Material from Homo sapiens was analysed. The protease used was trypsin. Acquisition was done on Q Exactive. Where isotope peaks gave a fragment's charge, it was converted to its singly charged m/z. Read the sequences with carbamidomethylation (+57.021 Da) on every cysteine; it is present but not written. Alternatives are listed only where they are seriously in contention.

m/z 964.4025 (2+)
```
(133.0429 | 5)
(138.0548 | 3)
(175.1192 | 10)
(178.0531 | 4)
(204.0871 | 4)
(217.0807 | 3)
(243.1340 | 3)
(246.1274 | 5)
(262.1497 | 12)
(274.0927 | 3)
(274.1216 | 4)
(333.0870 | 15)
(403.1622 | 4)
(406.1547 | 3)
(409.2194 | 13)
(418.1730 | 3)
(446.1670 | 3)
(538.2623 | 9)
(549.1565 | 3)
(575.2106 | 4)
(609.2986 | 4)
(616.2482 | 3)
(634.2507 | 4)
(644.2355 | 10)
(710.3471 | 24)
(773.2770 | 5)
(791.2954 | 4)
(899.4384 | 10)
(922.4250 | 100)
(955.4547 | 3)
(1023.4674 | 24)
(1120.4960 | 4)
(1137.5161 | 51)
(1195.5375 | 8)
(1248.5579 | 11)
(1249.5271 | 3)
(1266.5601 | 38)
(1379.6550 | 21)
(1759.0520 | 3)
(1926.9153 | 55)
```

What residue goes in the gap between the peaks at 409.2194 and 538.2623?
Observed 129.0429, residue mass 129.0426, matched to glutamate (E).

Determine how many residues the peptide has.
17 residues.

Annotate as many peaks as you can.
133.0429 (imm C(cam)); 175.1192 (y(1)); 217.0807 (b(2)); 243.1340 (internal LE); 246.1274 (internal CL-CO); 262.1497 (y(2)); 274.1216 (internal CL); 333.0870 (internal DGC); 403.1622 (internal CLE); 409.2194 (y(3)); 446.1670 (internal DGCL); 538.2623 (y(4)); 549.1565 (b(5)); 609.2986 (y(5)); 644.2355 (b(6)-H2O); 710.3471 (y(6)); 773.2770 (b(7)-H2O); 791.2954 (b(7)); 922.4250 (y(8)); 1023.4674 (y(9)); 1120.4960 (y(10)-NH3); 1137.5161 (y(10)); 1248.5579 (y(11)-H2O); 1249.5271 (y(11)-NH3); 1266.5601 (y(11)); 1379.6550 (y(12))

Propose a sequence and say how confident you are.
TDDGCLENTPDTAEFSR
Probability: 99%

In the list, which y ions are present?
y1, y2, y3, y4, y5, y6, y8, y9, y10, y11 and y12.

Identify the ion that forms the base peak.
What appears at m/z 922.4250 is y(8), namely the last 8 residues (PDTAEFSR), charge 1+.